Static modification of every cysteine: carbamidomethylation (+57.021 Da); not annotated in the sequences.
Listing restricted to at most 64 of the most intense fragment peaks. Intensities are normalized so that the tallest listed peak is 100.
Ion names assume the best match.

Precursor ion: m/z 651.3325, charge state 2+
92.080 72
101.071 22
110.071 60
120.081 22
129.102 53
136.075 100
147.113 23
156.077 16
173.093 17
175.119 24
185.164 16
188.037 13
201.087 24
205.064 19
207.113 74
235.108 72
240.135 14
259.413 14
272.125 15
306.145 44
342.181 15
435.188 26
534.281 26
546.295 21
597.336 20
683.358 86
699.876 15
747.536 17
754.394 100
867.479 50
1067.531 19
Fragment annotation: y1 +R 175.119, y5 546.295, y6 +H 683.358, y6^2 342.181, y7 +A 754.394, y8 +I 867.479, y10^2 +AE 534.281, b2 +YA 235.108, b3 +A 306.145, b4 +E 435.188, a2 207.113, AE-28 internal 173.093, AE internal 201.087, AAE internal 272.125, imm. H 110.071, imm. Y 136.075
Peptide matches:
1. YAAEIAHNVSAR (confidence 0.99)
Theoretical neutral mass: 1300.6524 Da
Bonds covered: 7 of 11
Observed mass: 1300.650 Da
Stretches of unproven order: Y1-A2, N8-A11

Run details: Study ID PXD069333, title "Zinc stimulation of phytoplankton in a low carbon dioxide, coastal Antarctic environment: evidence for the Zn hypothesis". The sample: organism: marine phytoplankton community (marine metagenome); material: seawater particulate biomass on GFF filter; setting: coastal Antarctic surface ocean, shipboard incubation. Peptides were generated by digestion with trypsin. MS instrument: Orbitrap Fusion.